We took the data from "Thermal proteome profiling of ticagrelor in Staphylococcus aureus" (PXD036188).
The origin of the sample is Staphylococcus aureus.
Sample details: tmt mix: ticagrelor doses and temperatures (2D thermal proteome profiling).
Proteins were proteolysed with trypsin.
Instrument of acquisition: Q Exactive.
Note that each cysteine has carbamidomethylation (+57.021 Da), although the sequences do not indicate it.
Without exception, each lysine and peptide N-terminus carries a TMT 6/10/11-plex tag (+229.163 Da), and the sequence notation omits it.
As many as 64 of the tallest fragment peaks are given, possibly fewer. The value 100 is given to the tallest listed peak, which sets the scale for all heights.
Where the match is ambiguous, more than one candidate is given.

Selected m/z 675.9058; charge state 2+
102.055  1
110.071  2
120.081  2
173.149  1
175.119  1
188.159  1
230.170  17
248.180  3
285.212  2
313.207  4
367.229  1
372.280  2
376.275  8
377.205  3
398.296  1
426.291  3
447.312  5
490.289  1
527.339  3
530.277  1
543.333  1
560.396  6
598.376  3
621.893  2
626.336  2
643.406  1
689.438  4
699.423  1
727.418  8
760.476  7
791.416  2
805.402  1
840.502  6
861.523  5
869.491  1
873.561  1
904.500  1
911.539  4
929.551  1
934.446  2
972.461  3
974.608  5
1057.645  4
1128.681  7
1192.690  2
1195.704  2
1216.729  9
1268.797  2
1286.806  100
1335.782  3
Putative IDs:
1. M[+15.9949]LTAELAK	0.99
Theoretical neutral mass: 1349.7994 Da | Precursor error: -1.8 ppm | From protein: UDP-N-acetylmuramoyl-L-alanyl-D-glutamate--L-lysine ligase (murE, P65479) | Protein positions: 415-422 | Species: Staphylococcus aureus | Precursor neutral mass: 1349.797 Da
Fragment matches:
Imm-E: 102.055
tag ion: 230.170
y1: 376.275
b1: 377.205
b2-CH4SO: 426.291
y2: 447.312
b2: 490.289
b3-CH4SO: 527.339
y3: 560.396
b4-CH4SO: 598.376
y4: 689.438
b5-CH4SO: 727.418
y5: 760.476
b5: 791.416
b6-CH4SO: 840.502
y6: 861.523
b6: 904.500
b7-CH4SO: 911.539
y7: 974.608